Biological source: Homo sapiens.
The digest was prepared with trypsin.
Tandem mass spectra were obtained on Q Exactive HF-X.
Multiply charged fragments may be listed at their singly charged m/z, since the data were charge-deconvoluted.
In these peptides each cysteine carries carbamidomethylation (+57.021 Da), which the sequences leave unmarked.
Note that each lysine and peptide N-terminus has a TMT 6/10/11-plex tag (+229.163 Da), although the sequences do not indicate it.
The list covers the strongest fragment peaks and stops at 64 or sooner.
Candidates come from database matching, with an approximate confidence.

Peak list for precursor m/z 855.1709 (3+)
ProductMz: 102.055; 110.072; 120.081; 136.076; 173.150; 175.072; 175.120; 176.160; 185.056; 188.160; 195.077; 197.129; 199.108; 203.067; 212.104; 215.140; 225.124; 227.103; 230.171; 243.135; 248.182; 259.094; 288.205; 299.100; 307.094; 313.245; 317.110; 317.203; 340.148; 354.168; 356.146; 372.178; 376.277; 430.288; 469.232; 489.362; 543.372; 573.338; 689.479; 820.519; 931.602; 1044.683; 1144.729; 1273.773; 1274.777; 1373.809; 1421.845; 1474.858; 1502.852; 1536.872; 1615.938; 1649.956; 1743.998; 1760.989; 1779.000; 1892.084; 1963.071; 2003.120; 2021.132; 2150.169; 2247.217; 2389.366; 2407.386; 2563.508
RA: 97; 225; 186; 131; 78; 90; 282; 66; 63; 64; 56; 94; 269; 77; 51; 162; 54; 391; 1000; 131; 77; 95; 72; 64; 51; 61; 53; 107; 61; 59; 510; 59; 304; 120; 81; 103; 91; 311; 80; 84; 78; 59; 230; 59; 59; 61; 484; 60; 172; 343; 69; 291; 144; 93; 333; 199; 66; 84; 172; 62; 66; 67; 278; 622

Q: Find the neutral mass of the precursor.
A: 2562.491 Da, where the mass equals 3 times (m/z − 1.00728).

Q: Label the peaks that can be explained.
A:
m/z 376.277: y1 +K
m/z 489.362: y2 +L
m/z 689.479: y4 +SL
m/z 820.519: y5 +M
m/z 2021.132: y13
m/z 317.203: b1 +S
m/z 430.288: b2 +L
m/z 543.372: b3 +L
m/z 1373.809: b8
m/z 1502.852: b9 +E
m/z 1615.938: b10 +L
m/z 1743.998: b11 +Q
m/z 2003.120: y13-H2O
m/z 1474.858: a9
m/z 2563.508: precursor
m/z 102.055: imm(E)
m/z 230.171: tag ion

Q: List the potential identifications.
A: SLLSQEKEELQMSLLK, probability 99%

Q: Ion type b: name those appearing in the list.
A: b1, b2, b3, b8, b9, b10 and b11.

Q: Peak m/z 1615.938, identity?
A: You are looking at b10 at m/z 1615.938, which corresponds to the first 10 residues (SLLSQEKEEL), charge 1+.

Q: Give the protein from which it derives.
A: Thyroid receptor-interacting protein 11 (TRIP11, Q15643), residues 432 to 447.

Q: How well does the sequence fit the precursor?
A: Against the calculated m/z of 855.1710, the error is -0.1 ppm.